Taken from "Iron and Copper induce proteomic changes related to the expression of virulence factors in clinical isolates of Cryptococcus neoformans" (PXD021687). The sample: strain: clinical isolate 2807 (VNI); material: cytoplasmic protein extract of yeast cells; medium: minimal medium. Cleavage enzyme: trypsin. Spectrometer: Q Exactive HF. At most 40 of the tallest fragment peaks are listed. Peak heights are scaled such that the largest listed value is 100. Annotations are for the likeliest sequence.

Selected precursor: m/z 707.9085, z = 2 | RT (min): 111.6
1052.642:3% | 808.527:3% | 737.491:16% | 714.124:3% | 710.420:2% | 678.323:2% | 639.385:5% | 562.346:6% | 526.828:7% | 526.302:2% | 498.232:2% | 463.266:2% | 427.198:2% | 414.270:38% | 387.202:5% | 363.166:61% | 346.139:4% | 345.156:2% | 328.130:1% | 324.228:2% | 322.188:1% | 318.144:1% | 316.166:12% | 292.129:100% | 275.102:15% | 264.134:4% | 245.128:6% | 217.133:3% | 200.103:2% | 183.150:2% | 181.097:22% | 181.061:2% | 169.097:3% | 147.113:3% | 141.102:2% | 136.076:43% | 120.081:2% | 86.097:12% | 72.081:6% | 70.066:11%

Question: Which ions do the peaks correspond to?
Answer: y(1) +K 147.11; y(4) +PGI 414.27; y(7) +PLI 737.49; y(8) +A 808.53; y(10) +PF 1052.64; y(10)(2+) 526.83; y(11)(2+) +A 562.35; b(2) +YQ 292.13; b(3) +A 363.17; b(6) +PFA 678.32; b(2)-NH3 275.10; b(3)-H2O 345.16; b(3)-NH3 346.14; a(2) 264.13; AP-CO internal 141.10; AP internal 169.10; QA internal 200.10; PF-CO internal 217.13; PF internal 245.13; APF internal 316.17; PLI internal 324.23; APFA internal 387.20; PFAPL internal 526.30; PFAPLI internal 639.39; Imm-P 70.07; Imm-L/I 86.10; Imm-F 120.08; Imm-Y 136.08

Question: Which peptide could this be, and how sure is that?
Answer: YQAPFAPLIPGIK (0.99)

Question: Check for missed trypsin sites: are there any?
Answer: Missed sites: 0.